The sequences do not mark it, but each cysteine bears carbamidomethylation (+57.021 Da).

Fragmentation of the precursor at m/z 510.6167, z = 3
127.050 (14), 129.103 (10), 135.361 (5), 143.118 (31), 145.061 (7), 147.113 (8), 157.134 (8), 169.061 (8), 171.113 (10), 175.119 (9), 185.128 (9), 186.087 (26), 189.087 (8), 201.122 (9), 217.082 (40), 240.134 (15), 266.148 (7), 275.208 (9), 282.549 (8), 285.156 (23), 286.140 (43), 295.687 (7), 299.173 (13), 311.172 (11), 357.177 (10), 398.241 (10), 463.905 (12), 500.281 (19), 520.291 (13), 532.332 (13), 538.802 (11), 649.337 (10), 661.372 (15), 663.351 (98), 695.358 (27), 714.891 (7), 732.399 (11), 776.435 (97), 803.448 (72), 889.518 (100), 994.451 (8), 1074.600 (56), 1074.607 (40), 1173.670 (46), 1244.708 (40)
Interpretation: GDLAVGQLIADAMKK, probability 0.99
PTMs: none
Monoisotopic mass: 1528.8283 Da
Precursor mass error: -0.0 ppm
Explained intensity: 62%
Cleavages seen: 8 of 14
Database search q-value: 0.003
Termini: one end was not made by the enzyme
Residues whose order the peaks leave open: G1-L3, G6-Q7, A10-M13
Ions assigned: 129.103 = y1-H2O, 143.118 = AV-CO internal, 145.061 = a2, 147.113 = y1, 157.134 = LA-CO internal, 171.113 = AV internal, 185.128 = LA internal, 186.087 = GQ internal, 275.208 = y2, 285.156 = VGQ internal, 286.140 = b3, 299.173 = GQL internal, 357.177 = b4, 398.241 = VGQL internal, 663.351 = y6, 776.435 = y7, 889.518 = y8, 1074.600 = y10, 1173.670 = y11, 1244.708 = y12

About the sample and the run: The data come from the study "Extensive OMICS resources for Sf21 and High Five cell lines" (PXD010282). Species in the dataset: Spodoptera frugiperda and Trichoplusia ni. Sample details: strain: High Five; material: cells; extract: tryptic peptides, high pH reversed-phase prefractionated; method: MaxQuant Andromeda peak list, HCD FTMS. Peptides were produced with trypsin as the protease. The peak lists were processed by MaxQuant, which moves fragments of known charge to their 1+ m/z.